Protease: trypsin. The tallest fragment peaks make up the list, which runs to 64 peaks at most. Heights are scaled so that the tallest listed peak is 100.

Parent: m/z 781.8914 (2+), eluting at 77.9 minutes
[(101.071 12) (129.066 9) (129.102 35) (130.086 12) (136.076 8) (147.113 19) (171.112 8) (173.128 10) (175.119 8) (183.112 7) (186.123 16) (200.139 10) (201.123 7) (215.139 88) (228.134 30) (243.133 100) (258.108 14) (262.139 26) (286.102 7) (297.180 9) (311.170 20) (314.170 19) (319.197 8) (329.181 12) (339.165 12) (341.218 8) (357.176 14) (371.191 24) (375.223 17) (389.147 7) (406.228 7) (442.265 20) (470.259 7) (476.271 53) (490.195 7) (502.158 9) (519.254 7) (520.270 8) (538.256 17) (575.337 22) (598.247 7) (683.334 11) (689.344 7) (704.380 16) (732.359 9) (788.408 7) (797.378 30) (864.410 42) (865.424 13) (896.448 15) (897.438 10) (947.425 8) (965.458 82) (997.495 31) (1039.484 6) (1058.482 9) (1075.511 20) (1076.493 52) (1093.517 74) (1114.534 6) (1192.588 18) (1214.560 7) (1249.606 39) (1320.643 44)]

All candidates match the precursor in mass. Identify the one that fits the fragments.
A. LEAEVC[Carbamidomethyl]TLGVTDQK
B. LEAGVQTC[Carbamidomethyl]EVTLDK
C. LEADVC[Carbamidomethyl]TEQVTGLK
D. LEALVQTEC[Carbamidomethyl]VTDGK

B = LEAGVQTC[Carbamidomethyl]EVTLDK. The number of matched b and y ions is 5 for A, 16 for B, 5 for C and 5 for D.

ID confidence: 99%
Peaks accounted for:
147.11,y1 +K
262.14,y2 +D
375.22,y3 +L
476.27,y4 +T
575.34,y5 +V
704.38,y6 +E
864.41,y7 +C[Carbamidomethyl]
965.46,y8 +T
1093.52,y9 +Q
1192.59,y10 +V
1249.61,y11 +G
1320.64,y12 +A
243.13,b2 +LE
314.17,b3 +A
371.19,b4 +G
470.26,b5 +V
129.10,y1-H2O
130.09,y1-NH3
1075.51,y9-H2O
1076.49,y9-NH3
538.26,y9-H2O²⁺
215.14,a2
442.27,a5
129.07,internal AG
173.13,internal VT-CO
183.11,internal VT-H2O
200.14,internal VQ-CO
201.12,internal VT
228.13,internal VQ
258.11,internal EAG
311.17,internal VQT-H2O
329.18,internal VQT
357.18,internal EAGV
389.15,internal C[Carbamidomethyl]EV
490.20,internal TC[Carbamidomethyl]EV
101.07,imm Q